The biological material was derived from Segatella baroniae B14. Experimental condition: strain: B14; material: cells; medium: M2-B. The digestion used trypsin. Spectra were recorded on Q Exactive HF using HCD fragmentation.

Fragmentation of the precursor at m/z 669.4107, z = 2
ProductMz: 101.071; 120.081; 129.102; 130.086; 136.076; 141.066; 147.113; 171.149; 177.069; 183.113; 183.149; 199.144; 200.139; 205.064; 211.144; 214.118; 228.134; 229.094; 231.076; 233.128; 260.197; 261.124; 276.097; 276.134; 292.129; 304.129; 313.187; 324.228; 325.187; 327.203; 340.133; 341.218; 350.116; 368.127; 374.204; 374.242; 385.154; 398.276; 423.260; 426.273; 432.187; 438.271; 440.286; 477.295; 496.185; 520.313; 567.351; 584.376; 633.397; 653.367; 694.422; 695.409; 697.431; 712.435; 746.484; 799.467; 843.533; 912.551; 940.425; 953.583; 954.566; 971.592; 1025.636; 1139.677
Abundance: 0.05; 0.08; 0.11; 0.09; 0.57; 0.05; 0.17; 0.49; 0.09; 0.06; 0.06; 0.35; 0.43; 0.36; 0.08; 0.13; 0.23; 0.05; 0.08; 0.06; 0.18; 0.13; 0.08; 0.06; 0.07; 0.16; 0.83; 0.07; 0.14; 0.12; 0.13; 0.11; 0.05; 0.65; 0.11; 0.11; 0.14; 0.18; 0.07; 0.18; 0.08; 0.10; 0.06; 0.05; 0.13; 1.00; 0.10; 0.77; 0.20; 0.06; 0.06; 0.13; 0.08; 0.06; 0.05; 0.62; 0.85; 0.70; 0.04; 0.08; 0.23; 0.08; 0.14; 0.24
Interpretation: VVNILSQPLNLK - very strong
Molecular formula: C61H108N16O17 | Share of listed intensity explained: 46% | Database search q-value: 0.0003 | Protein match: non-reducing end alpha-L-arabinofuranosidase (PBR_2496, D8DZD6) | Species: Segatella baroniae | Measured neutral mass: 1336.807 Da
Fragment ions:
mz,ion
313.187,b3
584.376,y5
912.551,y8
799.467,y7
171.149,a2
199.144,b2
1139.677,y10
398.276,a4
260.197,y2
426.273,b4
147.113,y1
325.187,internal PLN
1025.636,y9
695.409,y6-NH3
327.203,internal VNI
129.102,y1-H2O
374.242,y3
341.218,internal NIL
438.271,internal PLNL
567.351,y5-NH3
130.086,y1-NH3
440.286,internal VNIL
712.435,y6
101.071,imm Q
Apparently also in the isolation window: M[Oxidation]GYQPILPYLK [z=2] - b2 205.064, b3 368.127, y3 423.260, b4 496.185, y4 520.313, y5 633.397, y6 746.484, y7 843.533, y8 971.592